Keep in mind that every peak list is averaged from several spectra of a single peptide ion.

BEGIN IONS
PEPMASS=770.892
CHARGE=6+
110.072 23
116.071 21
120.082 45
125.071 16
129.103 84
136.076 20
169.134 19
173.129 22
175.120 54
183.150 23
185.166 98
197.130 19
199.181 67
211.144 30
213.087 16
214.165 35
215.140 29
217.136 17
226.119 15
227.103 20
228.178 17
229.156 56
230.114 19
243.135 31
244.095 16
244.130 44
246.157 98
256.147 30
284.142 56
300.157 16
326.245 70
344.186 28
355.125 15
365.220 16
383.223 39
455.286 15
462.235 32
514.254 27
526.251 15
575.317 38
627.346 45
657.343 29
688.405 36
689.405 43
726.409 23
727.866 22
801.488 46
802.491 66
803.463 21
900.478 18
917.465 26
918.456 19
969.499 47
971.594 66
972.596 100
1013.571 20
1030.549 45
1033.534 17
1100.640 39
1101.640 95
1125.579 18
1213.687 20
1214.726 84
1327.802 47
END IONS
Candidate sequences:
  FVKPLDEALILEMAASHEALVTVEEN(+0.98)AIMGGAGSGVNEVLMAHR [good]
Modified residues: deamidation on N26 | Theoretical neutral mass: 4619.3074 Da | Bonds covered: 11 of 43 | Protein's organism: Escherichia coli
Labelled peaks:
110.072: imm(H)
120.082: imm(F)
175.120: y1
383.223: y3
514.254: y4
627.346: y5
726.409: y6
727.866: y15(2+)
900.478: b8
969.499: y8
1013.571: b9
1033.534: b19(2+)
1125.579: y10

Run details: The analysed material came from Escherichia coli. Fragmentation = HCD.